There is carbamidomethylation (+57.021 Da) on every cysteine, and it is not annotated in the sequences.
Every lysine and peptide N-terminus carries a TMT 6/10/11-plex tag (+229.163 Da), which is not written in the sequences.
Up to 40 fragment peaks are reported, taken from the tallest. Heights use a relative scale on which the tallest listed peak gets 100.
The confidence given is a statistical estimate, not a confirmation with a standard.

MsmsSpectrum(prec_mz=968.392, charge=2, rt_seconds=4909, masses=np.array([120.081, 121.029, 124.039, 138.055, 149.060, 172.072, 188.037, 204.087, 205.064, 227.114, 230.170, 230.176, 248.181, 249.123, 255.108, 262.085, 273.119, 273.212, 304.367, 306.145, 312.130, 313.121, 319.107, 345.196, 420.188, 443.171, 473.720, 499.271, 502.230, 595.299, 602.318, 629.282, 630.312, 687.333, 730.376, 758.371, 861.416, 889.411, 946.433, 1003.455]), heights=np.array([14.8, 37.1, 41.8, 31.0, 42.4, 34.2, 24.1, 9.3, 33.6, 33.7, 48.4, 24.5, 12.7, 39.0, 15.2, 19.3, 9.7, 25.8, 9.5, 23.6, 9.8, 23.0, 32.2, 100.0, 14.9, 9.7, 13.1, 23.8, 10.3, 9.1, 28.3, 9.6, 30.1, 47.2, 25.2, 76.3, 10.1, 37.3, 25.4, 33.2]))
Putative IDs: {"DPGMGAMGGM[+15.9949]GGGMGGGM[+15.9949]F": "uncertain, 55%", "DPGMGAMGGMGGGM[+15.9949]GGGM[+15.9949]F": "uncertain, 40%", "DPGMGAMGGM[+15.9949]GGGM[+15.9949]GGGMF": "outside chance, 5%"}
From protein: 60 kDa heat shock protein, mitochondrial (HSPD1, P10809) | Residues: 555-573 | Protein's organism: Homo sapiens
Fragment assignments for the first candidate: 345.196: b1+, 758.371: b6+, 230.170: whole tag, 687.333: b5+, 249.123: y2-CH4SO+, 889.411: b7+, 172.072: internal GGG, 1003.455: b9+, 319.107: internal GGM[+15.9949]G, 630.312: b4+, 602.318: a4+, 946.433: b8+, 730.376: a6+, 499.271: b3+, 306.145: y3-CH4SO+, 313.121: y2+, 262.085: internal GGM[+15.9949], 420.188: y5-CH4SO+, 120.081: Imm-F, 861.416: a7+

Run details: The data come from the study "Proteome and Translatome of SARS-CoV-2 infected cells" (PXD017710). Sample: Homo sapiens. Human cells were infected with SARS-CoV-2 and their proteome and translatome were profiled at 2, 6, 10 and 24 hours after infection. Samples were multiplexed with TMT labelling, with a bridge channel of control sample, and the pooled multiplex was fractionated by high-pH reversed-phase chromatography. Proteolysis was carried out with trypsin. Note that the data were acquired on Q Exactive HF with HCD fragmentation.